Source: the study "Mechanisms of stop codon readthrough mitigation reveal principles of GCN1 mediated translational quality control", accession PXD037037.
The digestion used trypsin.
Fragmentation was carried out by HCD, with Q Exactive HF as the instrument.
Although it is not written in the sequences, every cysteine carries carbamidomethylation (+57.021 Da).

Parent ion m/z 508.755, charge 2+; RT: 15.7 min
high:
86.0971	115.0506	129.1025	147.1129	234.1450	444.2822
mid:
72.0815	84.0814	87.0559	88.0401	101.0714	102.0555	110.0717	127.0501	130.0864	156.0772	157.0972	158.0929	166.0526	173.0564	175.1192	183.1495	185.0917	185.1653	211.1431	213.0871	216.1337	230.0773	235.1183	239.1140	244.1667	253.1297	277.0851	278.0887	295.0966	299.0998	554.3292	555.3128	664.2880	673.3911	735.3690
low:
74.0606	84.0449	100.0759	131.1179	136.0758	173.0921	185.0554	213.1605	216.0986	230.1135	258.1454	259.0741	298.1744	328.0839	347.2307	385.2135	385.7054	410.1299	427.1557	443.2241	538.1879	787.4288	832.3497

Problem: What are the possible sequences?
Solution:
#1 GGDNTQPISK - 0.99

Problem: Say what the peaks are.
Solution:
mz,ion
147.1129,y1
234.1450,y2
347.2307,y3
444.2822,y4
673.3911,y6
787.4288,y7
115.0506,b2
230.0773,b3
129.1025,y1-H2O
130.0864,y1-NH3
216.1337,y2-H2O
554.3292,y5-H2O
555.3128,y5-NH3
385.2135,y7-H2O++
385.7054,y7-NH3++
443.2241,y8-NH3++
427.1557,b5-H2O
87.0559,a2
173.0564,int(GD)
183.1495,int(PI-CO)
211.1431,int(PI)
216.0986,int(NT)
230.1135,int(TQ)
298.1744,int(PIS)
74.0606,Imm-T
84.0449,Imm-Q-NH3
84.0814,Imm-K-NH3
86.0971,Imm-L/I
88.0401,Imm-D
101.0714,Imm-Q

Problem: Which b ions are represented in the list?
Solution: b2 and b3.

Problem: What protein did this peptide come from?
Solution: Putative tricarboxylate transport protein, mitochondrial (K11H3.3, P34519, Caenorhabditis elegans), residues 211 to 220.

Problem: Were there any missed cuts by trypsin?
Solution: No missed sites.

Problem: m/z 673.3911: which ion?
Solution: m/z 673.3911, ion y6, the last 6 residues (TQPISK), charge 1+.